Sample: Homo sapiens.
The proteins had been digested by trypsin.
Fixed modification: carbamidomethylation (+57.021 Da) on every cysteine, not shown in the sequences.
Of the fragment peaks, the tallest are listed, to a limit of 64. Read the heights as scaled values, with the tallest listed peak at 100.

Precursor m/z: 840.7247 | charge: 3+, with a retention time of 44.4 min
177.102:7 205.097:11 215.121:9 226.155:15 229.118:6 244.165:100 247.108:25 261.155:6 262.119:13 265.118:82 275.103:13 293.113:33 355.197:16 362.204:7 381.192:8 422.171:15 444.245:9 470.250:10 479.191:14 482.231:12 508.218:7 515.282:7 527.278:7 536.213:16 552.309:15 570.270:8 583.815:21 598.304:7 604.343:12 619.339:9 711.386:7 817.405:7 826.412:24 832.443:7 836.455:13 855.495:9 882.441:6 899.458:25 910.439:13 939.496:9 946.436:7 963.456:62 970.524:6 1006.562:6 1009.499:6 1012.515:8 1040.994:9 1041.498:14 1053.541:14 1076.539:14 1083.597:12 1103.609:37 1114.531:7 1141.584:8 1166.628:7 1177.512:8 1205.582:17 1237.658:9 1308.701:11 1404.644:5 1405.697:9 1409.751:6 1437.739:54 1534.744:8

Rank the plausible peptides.
#1 EYFGGFGEVESIELPM[+15.9949]DNKTNK (very strong, 99%)

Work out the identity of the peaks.
261.155 y2, 362.204 y3, 604.343 y5, 963.456 y8, 482.231 y8 2+, 1076.539 y9, 1205.582 y10, 1405.697 y12, 1534.744 y13, 817.405 y14 2+, 910.439 y16 2+, 1040.994 y19 2+, 1114.531 y20 2+, 293.113 b2, 899.458 y8-CH4SO, 946.436 y8-NH3, 1141.584 y10-CH4SO, 275.103 b2-H2O, 422.171 b3-H2O, 479.191 b4-H2O, 536.213 b5-H2O, 265.118 a2, 262.119 int(FGG), 1041.498 y19 2+ isotope

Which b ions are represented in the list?
b2.

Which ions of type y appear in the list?
y2, y3, y5, y8, y9, y10, y12, y13, y14, y16, y19 and y20.

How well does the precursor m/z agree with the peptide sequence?
Computed m/z 840.7248, giving -0.1 ppm error.

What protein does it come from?
Heterogeneous nuclear ribonucleoprotein D0 (HNRNPD, Q14103), residues 200 to 221.